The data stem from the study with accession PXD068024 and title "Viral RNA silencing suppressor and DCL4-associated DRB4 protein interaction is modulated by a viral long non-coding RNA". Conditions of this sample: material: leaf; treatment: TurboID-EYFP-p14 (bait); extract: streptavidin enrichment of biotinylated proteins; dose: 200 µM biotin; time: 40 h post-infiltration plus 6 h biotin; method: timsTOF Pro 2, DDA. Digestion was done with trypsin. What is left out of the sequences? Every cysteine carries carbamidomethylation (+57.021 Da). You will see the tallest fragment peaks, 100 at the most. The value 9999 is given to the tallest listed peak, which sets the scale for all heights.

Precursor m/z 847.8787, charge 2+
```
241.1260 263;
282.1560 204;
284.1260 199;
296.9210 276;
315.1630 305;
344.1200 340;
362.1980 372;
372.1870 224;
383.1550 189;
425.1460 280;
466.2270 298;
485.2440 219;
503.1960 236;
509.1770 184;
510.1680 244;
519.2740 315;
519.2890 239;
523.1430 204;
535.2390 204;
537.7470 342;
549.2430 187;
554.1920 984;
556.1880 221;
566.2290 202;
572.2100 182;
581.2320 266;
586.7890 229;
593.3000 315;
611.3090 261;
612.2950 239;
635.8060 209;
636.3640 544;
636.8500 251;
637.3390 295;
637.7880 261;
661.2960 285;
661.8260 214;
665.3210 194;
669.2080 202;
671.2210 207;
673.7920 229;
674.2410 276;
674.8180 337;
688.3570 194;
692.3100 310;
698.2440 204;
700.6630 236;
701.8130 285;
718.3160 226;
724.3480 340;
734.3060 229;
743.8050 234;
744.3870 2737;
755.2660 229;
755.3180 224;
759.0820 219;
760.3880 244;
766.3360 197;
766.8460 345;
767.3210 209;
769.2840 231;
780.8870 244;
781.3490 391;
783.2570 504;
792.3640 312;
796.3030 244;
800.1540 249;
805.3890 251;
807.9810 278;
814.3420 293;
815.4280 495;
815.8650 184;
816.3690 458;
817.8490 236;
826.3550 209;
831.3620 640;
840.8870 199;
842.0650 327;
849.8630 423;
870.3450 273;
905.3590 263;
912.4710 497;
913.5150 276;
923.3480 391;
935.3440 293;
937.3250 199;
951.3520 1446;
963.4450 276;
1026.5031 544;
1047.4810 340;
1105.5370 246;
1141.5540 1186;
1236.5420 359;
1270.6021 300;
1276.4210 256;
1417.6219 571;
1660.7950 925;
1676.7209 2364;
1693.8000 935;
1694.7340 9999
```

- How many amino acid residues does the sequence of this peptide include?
  The peptide is 16 residues long.

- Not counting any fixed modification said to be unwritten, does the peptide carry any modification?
  Yes, the peptide bears oxidation on M3 and deamidation on N5.

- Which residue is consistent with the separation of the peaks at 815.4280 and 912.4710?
  The gap is 97.0430, which matches proline (P), residue mass 97.0528.

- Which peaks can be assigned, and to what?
  - 362.1980: y3 +TNK
- 744.3870: y7
- 815.4280: y8 +A
- 912.4710: y9 +P
- 485.2440: y10(2+) +G
- 1026.5031: y11 +G
- 1141.5540: y12 +N[Deamidated]
- 1270.6021: y13 +E
- 635.8060: y13(2+)
- 1417.6219: y14 +M[Oxidation]
- 766.3360: y15(2+) +N
- 425.1460: b3 +YNM[Oxidation]
- 554.1920: b4 +E
- 669.2080: b5 +N[Deamidated]
- 783.2570: b7 +GG
- 951.3520: b9 +PA
- 755.2660: a7
- 923.3480: a9
- 815.8650: p-64(2+)
- 1694.7340: p
- 315.1630: int VTN
- 372.1870: int GVTN

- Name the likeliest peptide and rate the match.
  YNM[Oxidation]EN[Deamidated]GGPAPEGVTNK
Est. probability: 90%

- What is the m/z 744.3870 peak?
  Peak at m/z 744.3870, assigned y7: the last 7 residues (PEGVTNK), charge 1+.

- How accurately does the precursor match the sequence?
  The m/z should be 847.8700 in theory, so the error is +10.3 ppm.